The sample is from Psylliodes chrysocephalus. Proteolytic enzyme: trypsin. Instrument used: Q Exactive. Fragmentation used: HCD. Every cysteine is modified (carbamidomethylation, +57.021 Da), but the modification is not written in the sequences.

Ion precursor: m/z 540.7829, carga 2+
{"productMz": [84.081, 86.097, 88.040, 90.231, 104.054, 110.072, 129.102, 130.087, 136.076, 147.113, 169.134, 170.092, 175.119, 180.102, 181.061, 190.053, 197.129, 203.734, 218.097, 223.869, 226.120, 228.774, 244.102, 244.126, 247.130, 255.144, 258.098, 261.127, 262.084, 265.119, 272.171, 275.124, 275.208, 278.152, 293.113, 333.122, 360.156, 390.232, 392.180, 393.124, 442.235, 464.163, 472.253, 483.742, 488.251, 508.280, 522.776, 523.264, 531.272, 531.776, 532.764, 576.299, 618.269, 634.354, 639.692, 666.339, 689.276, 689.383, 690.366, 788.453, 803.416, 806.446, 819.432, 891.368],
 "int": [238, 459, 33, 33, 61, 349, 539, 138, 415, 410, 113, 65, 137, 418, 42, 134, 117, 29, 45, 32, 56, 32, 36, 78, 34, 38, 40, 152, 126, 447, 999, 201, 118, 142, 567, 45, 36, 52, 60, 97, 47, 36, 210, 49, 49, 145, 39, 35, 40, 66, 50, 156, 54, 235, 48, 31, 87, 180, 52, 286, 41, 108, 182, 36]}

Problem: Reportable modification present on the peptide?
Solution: None to report.

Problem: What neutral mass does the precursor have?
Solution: Neutral mass = 2 × (m/z − 1.00728) = 1079.551 Da.

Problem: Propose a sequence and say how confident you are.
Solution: YEVLADKDK - secure

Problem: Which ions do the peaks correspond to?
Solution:
84.081 → imm. K-NH3
86.097 → imm. L/I
88.040 → imm. D
129.102 → y1-H2O
130.087 → y1-NH3
136.076 → imm. Y
147.113 → y1
244.126 → y2-H2O
265.119 → a2
293.113 → b2
390.232 → y3
392.180 → b3
531.776 → p-H2O^2
576.299 → b5
689.383 → y6
788.453 → y7
819.432 → b7

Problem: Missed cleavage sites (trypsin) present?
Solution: 1, on the C-terminal side of K7.